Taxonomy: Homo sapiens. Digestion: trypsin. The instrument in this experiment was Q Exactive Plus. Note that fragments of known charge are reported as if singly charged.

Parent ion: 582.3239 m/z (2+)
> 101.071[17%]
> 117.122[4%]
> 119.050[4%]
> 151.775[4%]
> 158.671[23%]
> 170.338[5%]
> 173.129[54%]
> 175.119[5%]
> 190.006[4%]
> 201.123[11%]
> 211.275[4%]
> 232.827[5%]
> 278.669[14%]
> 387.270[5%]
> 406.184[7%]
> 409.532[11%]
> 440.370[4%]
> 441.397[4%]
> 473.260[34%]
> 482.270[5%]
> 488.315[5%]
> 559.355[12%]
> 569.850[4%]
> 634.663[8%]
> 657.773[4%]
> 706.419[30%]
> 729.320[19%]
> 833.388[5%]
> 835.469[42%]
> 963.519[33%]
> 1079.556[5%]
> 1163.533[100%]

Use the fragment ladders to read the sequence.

With a charge of 2+, the precursor at m/z 582.3239 amounts to 1162.633 Da as a neutral molecule.

Series: y; read from: C-terminus; start: water plus a proton (19.018):
y1 175.119: +156.101 = R
y3 387.270: +212.151 = perhaps L/I + V (order unknown)
y4 488.315: +101.045 = T
y5 559.355: +71.040 = A
y6 706.419: +147.064 = F
y7 835.469: +129.050 = E
y8 963.519: +128.050 = Q
From the last y ion up to MH+: 200.12 = perhaps L/I + S, or T + V (order unknown)

Sequence with mass gaps: (200.12 Da)QEFAT(212.151 Da)R.

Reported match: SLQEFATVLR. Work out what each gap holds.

Gap 200.12 -> SL (200.116)
Gap 212.151 -> VL (212.152)
The peptide's calculated mass is 1162.635 Da.

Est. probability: 99%
Annotation: [(101.071, "imm(Q)"), (173.129, "a2"), (175.119, "y1"), (201.123, "b2"), (387.270, "y3"), (473.260, "y8-H2O 2+"), (482.270, "y8 2+"), (488.315, "y4"), (559.355, "y5"), (706.419, "y6"), (835.469, "y7"), (963.519, "y8")]